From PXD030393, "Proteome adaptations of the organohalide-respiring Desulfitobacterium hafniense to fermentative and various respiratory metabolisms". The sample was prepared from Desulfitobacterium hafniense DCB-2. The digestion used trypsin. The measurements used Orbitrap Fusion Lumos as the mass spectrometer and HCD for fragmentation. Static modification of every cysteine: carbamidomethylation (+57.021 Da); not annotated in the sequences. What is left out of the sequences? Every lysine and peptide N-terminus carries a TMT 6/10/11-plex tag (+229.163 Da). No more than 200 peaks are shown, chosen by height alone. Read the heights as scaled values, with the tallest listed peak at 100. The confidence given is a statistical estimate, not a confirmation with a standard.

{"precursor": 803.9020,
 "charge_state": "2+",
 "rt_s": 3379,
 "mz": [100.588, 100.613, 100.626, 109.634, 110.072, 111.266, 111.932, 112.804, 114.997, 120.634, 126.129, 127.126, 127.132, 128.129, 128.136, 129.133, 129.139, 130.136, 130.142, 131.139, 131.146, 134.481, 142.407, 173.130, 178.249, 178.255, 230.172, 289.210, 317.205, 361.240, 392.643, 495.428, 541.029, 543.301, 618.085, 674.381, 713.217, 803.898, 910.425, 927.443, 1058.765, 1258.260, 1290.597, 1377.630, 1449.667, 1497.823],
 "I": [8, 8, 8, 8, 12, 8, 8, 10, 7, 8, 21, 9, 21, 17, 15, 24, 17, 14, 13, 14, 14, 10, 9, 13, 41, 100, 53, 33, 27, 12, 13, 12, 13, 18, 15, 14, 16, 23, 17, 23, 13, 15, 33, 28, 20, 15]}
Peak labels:
ion	m/z
y7	927.443
y10 +PEH	1290.597
b1 +S	317.205
b3 +PE	543.301
a1	289.210
parent++	803.898
H immonium	110.072
cleaved tag	230.172
tag reporter	126.129
tag reporter	127.126
tag reporter	127.132
tag reporter	128.129
tag reporter	128.136
tag reporter	129.133
tag reporter	129.139
tag reporter	130.136
tag reporter	130.142
tag reporter	131.139
tag reporter	131.146
Possible sequences:
#1 SPEHSWQTSYR: 90%
Modified residues: only the fixed ones
Formula: C68[13C]4H104N19[15N]O22
Explained intensity: 47%
Backbone bonds with an ion: 3 of 10
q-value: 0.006
Protein match: Peptidase U62 modulator of DNA gyrase (Dhaf_4088, B8FT81)
Protein positions: 146-156
Protein's organism: Desulfitobacterium hafniense
Precursor neutral mass: 1605.789 Da
Order taken from the database: P2-E3, S5-R11